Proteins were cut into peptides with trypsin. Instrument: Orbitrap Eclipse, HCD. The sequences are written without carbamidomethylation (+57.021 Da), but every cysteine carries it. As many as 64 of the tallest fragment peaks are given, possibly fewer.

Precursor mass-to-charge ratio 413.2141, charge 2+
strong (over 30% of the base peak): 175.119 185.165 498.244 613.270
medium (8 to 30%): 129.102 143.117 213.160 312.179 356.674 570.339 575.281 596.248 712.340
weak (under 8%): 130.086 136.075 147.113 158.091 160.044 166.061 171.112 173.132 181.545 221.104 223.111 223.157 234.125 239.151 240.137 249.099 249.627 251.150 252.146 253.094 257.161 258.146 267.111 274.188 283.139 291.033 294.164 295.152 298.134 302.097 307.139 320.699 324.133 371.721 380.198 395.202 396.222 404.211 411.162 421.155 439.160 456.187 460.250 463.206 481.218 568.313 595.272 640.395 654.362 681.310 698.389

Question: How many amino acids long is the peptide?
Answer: Residues: 7.

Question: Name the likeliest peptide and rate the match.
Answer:
* IHDGEVR | confident

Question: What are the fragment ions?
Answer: {"y1-NH3": 158.091, "y1": 175.119, "a2": 223.157, "b2": 251.150, "y2-NH3": 257.161, "y2": 274.188, "DGE internal": 302.097, "y6^2": 356.674, "precursor-H2O^2": 404.211, "HDGE internal": 439.160, "y4": 460.250, "y5": 575.281, "y6": 712.340}

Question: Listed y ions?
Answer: y1, y2, y4, y5 and y6.

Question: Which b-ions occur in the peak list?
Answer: b2.